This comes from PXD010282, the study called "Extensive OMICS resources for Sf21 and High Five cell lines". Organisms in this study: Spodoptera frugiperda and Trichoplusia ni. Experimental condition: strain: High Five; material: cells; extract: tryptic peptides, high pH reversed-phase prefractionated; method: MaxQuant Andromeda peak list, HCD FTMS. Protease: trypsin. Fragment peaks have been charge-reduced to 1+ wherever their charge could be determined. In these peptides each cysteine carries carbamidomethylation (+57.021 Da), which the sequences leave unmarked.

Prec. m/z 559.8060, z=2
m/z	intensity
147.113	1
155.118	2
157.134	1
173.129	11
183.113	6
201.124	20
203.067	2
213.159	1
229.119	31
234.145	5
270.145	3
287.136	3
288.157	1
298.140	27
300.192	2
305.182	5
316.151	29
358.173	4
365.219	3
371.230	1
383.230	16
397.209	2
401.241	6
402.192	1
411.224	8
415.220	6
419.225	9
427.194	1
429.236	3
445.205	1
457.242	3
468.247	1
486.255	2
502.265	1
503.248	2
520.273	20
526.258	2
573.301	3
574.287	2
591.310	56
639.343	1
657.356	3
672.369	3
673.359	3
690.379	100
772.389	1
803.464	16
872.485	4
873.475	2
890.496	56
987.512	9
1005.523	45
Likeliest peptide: IDSIVATNASK - 99%
Modified residues: none; Elemental formula: C47H83N13O18; Calculated mass: 1117.5979 Da; Bonds covered: 10 of 10; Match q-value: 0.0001; Measured neutral mass: 1117.597 Da; Stretches of unproven order: none
Ion assignments:
147.113	1	y1
155.118	2	none
157.134	1	none
173.129	11	none
183.113	6	none
201.124	20	a2
203.067	2	internal DS
213.159	1	internal IV
229.119	31	b2
234.145	5	y2
270.145	3	none
287.136	3	internal ATN
288.157	1	a3
298.140	27	b3-18
300.192	2	internal SIV
305.182	5	y3
316.151	29	b3
358.173	4	internal ATNA
365.219	3	none
371.230	1	internal SIVA
383.230	16	none
397.209	2	none
401.241	6	a4
402.192	1	none
411.224	8	b4-18
415.220	6	internal DSIV
419.225	9	y4
427.194	1	none
429.236	3	b4
445.205	1	none
457.242	3	none
468.247	1	none
486.255	2	none
502.265	1	y5-18
503.248	2	y5-17
520.273	20	y5
526.258	2	none
573.301	3	y6-18
574.287	2	y6-17
591.310	56	y6
639.343	1	none
657.356	3	none
672.369	3	y7-18
673.359	3	y7-17
690.379	100	y7
772.389	1	none
803.464	16	y8
872.485	4	y9-18
873.475	2	y9-17
890.496	56	y9
987.512	9	y10-18
1005.523	45	y10